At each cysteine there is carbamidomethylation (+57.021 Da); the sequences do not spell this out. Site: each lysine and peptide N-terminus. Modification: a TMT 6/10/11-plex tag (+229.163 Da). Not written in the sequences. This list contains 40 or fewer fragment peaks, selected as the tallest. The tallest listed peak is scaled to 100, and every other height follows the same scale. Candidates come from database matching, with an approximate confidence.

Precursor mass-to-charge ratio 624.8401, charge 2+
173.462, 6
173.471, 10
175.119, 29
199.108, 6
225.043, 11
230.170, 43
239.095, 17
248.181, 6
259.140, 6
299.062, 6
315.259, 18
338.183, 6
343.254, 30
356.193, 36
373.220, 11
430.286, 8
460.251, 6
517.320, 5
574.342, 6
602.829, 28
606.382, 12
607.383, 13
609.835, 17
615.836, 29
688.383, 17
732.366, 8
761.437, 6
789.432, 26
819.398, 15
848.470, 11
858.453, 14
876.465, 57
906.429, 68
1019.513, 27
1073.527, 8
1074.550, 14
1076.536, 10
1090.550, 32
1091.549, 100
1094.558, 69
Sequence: LSSGNTSPTR
Probability correct: 0.99
Chemical formula: C48[13C]4H90N15[15N]O19 | Calculated monoisotopic mass: 1247.6673 Da | Backbone bonds with an ion: 8 of 9 | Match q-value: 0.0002 | Residues whose order the peaks leave open: P8-T9
Annotation: 175.119 = y1; 373.220 = y3; 460.251 = y4; 732.366 = y7; 819.398 = y8; 906.429 = y9; 343.254 = b1; 430.286 = b2; 517.320 = b3; 574.342 = b4; 688.383 = b5; 789.432 = b6; 876.465 = b7; 259.140 = y2-NH3; 356.193 = y3-NH3; 858.453 = b7-H2O; 315.259 = a1; 761.437 = a6; 848.470 = a7; 615.836 = parent-H2O^2; 199.108 = int PT; 230.170 = cleaved tag

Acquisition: Species: Thermochaetoides thermophila. Recorded for this sample: strain: CGMCC 3.17990; material: mycelium; medium: CCM medium; time: 3 days growth; temperature: 30, 50 and 55 °C mixed in one TMT set; fraction: 15. The protein sample was treated with trypsin for digestion. Fragmentation by HCD; spectra measured on Q Exactive Plus.